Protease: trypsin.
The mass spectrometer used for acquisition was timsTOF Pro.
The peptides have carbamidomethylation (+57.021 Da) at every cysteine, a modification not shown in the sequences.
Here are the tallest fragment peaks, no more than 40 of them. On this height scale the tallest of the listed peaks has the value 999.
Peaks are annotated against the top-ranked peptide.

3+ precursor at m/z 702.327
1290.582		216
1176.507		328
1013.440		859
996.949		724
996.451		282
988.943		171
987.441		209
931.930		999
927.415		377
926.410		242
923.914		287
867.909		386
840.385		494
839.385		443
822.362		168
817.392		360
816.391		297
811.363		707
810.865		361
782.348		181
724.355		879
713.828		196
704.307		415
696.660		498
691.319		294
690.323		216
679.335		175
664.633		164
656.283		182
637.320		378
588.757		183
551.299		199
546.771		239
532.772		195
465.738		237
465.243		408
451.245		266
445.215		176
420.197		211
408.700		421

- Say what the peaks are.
  637.320 = y5 | 724.355 = y6 | 839.385 = y7 | 420.197 = y7(2+) | 926.410 = y8 | 1013.440 = y9 | 1176.507 = y10 | 588.757 = y10(2+) | 713.828 = y12(2+) | 782.348 = y13(2+) | 810.865 = y14(2+) | 931.930 = y16(2+) | 996.451 = y17(2+) | 664.633 = y17(3+) | 679.335 = b6 | 816.391 = b7 | 408.700 = b7(2+) | 465.243 = b8(2+) | 546.771 = b9(2+) | 691.319 = b12(2+) | 822.362 = y7-17 | 987.441 = y17-18(2+) | 696.660 = precursor-17(3+)

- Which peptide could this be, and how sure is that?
  LEELGHHIYSSDSSFEVR, probability 99%